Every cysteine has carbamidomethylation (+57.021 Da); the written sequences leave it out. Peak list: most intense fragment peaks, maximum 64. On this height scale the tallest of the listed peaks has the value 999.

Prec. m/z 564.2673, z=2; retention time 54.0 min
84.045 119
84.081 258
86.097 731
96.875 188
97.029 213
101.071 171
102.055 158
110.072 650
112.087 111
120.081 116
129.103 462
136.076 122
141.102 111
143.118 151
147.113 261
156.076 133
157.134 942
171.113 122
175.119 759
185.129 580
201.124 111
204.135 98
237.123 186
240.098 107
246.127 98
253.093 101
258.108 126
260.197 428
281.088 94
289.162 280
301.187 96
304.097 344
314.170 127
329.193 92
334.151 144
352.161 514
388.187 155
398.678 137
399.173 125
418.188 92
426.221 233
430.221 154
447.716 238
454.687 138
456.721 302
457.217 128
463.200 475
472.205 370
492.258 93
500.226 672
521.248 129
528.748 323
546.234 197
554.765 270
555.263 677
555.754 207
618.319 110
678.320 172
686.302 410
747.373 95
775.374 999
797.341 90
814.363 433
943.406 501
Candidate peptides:
1. ALEQMEHNR, firm
Chemical formula: C45H74N16O16S | Precursor error: +1.0 ppm | Share of listed intensity explained: 51% | Backbone bonds with an ion: 8 of 8 | Precursor neutral mass: 1126.520 Da | Order not shown by the fragments: none
Annotated peaks: Imm-E-H2O at 84.045, Imm-L/I at 86.097, Imm-Q at 101.071, Imm-E at 102.055, Imm-H at 110.072, Imm-R-NH3 at 112.087, a2 at 157.134, y1 at 175.119, b2 at 185.129, int. EQ-H2O at 240.098, int. EQ at 258.108, y2 at 289.162, b3 at 314.170, y6-H2O 2+ at 398.678, y6-NH3 2+ at 399.173, y3 at 426.221, y7-H2O 2+ at 463.200, y7 2+ at 472.205, y8 2+ at 528.748, y4 at 555.263, precursor-NH3 2+ at 555.754, y5 at 686.302, y6-NH3 at 797.341, y6 at 814.363, y7 at 943.406

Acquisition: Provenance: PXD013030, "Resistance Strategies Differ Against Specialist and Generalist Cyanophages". The study examines how naturally resistant marine Synechococcus cyanobacteria resist infection by specialist and generalist cyanophages, and whether resistance acts outside the cell (blocking entry) or inside it (arrest during infection). Proteomics was run on cyanobacterial cultures infected with cyanophages, plus an uninfected culture. Conditions of this sample: organism: Synechococcus; treatment: cyanophage infection. The peptides result from digestion with trypsin. The spectra come from Q Exactive, and fragmentation was by HCD.